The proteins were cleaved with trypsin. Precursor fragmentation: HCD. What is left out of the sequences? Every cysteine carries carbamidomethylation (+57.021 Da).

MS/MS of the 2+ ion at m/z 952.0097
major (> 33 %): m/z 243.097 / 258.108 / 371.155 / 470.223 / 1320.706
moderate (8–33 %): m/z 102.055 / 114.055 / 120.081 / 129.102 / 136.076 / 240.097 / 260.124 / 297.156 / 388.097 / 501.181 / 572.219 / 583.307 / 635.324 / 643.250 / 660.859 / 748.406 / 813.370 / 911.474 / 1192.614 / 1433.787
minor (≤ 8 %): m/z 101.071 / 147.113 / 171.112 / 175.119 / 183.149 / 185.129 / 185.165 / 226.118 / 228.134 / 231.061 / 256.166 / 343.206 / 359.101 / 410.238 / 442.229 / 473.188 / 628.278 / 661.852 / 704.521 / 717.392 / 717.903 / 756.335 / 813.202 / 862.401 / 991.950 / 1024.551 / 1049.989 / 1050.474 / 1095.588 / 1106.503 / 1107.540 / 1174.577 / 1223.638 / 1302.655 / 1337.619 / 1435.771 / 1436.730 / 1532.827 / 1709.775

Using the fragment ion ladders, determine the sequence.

Precursor neutral mass is 1902.005 Da (m/z 952.0097, charge state 2+).

y ladder as read from the C-terminus, with water plus a proton (19.018) as the base:
y1 147.113: +128.095 = K
y ion 635.324: +488.211 = an unassigned stretch
y ion 748.406: +113.082 = L/I
y ion 911.474: +163.068 = Y
y ion 1024.551: +113.077 = L/I
y ion 1095.588: +71.037 = A
y ion 1320.706: +225.118 = possibly P + Q (order not shown)
y ion 1433.787: +113.081 = L/I
Gap between the last y ion and the whole peptide (MH+): 469.23 = an unassigned stretch

The b-ion series, read from the N-terminus, with a start of 1.007 (one proton):
b1 114.055: +113.048 = A with the terminal +42.01
b2 243.097: +129.042 = E
b3 371.155: +128.058 = Q
b4 470.223: +99.068 = V
b5 583.307: +113.084 = L/I

Sequence with mass gaps: (+42.01)-AEQVL[225.118 Da]ALYL[488.211 Da]K. L = Leu or Ile.

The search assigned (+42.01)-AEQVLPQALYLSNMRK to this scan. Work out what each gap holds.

PQ weighs 225.111, for the gap of 225.118.
SNMR weighs 488.217, for the gap of 488.211.
Total: 1902.003 Da calculated, 1902.005 Da from the precursor.

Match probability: 0.99
Fragment annotation: y1 at 147.113; y5 at 635.324; y6 at 748.406; y7 at 911.474; y8 at 1024.551; y9 at 1095.588; y11 at 1320.706; y11++ at 660.859; y12 at 1433.787; y12++ at 717.392; b1 at 114.055; b2 at 243.097; b3 at 371.155; b4 at 470.223; b5 at 583.307; y1-H2O at 129.102; a4 at 442.229; internal-AL at 185.129; internal-PQ at 226.118; internal-QV at 228.134; internal-EQ-H2O at 240.097; internal-EQ at 258.108; internal-PQA at 297.156; internal-LPQA at 410.238; imm(Q) at 101.071; imm(E) at 102.055; imm(Y) at 136.076